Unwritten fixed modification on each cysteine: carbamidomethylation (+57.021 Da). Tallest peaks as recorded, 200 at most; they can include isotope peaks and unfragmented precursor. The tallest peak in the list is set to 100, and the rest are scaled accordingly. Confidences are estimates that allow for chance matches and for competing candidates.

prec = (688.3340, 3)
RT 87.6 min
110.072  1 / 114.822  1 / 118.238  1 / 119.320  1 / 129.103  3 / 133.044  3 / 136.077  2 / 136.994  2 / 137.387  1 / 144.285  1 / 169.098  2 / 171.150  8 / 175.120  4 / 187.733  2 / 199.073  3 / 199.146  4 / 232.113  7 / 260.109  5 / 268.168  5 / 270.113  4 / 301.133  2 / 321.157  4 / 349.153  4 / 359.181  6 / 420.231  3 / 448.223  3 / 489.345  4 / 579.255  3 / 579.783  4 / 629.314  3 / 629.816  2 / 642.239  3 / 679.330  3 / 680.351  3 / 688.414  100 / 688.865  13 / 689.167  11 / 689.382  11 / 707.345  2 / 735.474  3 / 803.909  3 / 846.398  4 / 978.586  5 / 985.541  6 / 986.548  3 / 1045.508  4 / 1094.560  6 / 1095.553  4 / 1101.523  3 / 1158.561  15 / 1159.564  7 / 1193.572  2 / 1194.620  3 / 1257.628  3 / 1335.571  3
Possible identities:
  VVCVGAGYVGGPTCAM(ox)IAHK (confidence 90%)
Modifications: oxidation on M16; Chemical formula: C88H143N25O26S3; Calculated mass: 2061.9798 Da; Error: +0.2 ppm; Share of listed intensity explained: 24%; Backbone bonds with an ion: 6 of 19; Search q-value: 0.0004; Source protein: UDP-glucose 6-dehydrogenase (sqv-4, Q19905); Location: 12-31; Organism: Caenorhabditis elegans; Neutral mass: 2061.980 Da
Interpreted peaks:
imm H 110.072
y1-H2O+ 129.103
imm C(cam) 133.044
imm Y 136.077
a2+ 171.150
b2+ 199.146
int(GAGY) 349.153
b3+ 359.181
y11++ 579.783
y12++ 629.314
y12++ 13C 629.816
y7+ 846.398
y11-CH4SO+ 1094.560
y10+ 1101.523
y11+ 1158.561
y11+ 13C 1159.564
y12+ 1257.628

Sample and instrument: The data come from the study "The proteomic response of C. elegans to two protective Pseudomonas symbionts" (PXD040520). The origin of the sample is Caenorhabditis elegans. The sample: material: whole body; genotype: wild type; treatment: Pseudomonas lurida MYb11; time: 12 h post L4 (young adult); medium: peptone-free medium plates. Proteolysis was carried out with trypsin. Measured on Orbitrap Fusion Lumos (HCD).